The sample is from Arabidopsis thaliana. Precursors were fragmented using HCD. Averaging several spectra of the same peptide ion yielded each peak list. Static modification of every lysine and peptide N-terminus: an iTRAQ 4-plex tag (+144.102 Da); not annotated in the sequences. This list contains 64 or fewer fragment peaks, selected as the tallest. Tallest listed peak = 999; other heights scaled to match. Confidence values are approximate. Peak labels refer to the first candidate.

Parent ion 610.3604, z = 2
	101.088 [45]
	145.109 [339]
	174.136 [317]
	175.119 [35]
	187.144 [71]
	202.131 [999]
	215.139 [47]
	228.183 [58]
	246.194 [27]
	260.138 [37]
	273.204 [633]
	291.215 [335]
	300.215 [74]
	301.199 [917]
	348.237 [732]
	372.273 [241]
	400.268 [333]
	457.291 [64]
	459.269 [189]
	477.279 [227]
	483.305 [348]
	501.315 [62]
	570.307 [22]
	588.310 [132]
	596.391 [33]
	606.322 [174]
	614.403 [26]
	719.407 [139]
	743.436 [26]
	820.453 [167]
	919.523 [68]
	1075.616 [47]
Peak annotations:
y1 291.215
y2 348.237
y3 477.279
y4 606.322
y5 719.407
y6 820.453
y7 919.523
b1 202.131
b2 301.199
b3 400.268
b4 501.315
b5 614.403
b6 743.436
y3-H2O 459.269
y4-H2O 588.310
b4-H2O 483.305
b5-H2O 596.391
a1 174.136
a2 273.204
a3 372.273
internal TL-CO 187.144
internal TL 215.139
tag ion 145.109
Suggested sequence: GVVTLEEGK - high
Chemical formula: C48[13C]6H94N12[15N]2O17 | Explained intensity: 94%